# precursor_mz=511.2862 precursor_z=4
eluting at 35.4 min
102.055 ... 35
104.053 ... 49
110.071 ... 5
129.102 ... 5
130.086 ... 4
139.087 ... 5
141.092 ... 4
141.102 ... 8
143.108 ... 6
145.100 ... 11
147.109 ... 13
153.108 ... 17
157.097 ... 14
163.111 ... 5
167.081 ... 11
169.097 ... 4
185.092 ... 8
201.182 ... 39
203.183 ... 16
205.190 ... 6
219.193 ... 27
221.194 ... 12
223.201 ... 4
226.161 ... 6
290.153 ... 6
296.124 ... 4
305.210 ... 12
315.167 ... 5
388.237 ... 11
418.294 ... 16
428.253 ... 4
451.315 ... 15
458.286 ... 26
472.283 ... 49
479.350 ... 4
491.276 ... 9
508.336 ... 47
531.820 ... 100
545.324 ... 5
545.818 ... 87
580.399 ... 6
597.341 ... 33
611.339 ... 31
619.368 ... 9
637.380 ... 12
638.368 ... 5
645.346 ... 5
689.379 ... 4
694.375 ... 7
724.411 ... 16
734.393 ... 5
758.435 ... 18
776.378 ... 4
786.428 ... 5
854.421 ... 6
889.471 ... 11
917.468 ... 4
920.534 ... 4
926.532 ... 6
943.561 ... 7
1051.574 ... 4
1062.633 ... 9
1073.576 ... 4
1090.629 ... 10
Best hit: [iTRAQ8plex]-LSNRPAFMPSEGK[iTRAQ8plex]
Assignment confidence: low
Other contenders: [iTRAQ8plex]-ISNRPAFMPSEGK[iTRAQ8plex] (low)
Mass alone cannot separate the I and L versions.
Peak identities, assuming the first:
  102.055 imm E
  104.053 imm M
  141.102 int PA-CO
  157.097 int PS-CO
  167.081 int PS-H2O
  169.097 int PA
  185.092 int PS
  226.161 y1²⁺
  305.210 tag ion
  388.237 b4²⁺
  418.294 b1
  428.253 b5-NH3²⁺
  451.315 y1
  472.283 b6²⁺
  508.336 y2
  545.818 b7²⁺
  611.339 b8²⁺
  619.368 b3
  637.380 y3
  694.375 b10-H2O²⁺
  724.411 y4
  758.435 b4-NH3
  926.532 b6-NH3
  943.561 b6
  1062.633 a7
  1090.629 b7

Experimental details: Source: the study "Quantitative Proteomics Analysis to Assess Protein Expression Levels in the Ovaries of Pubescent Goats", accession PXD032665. Biological source: Capra hircus. Experimental condition: strain: Anhui white goat; material: ovary; itraq mix: prepubertal and pubertal ovaries. For digestion, trypsin was used. What were the spectra measured on? Q Exactive HF.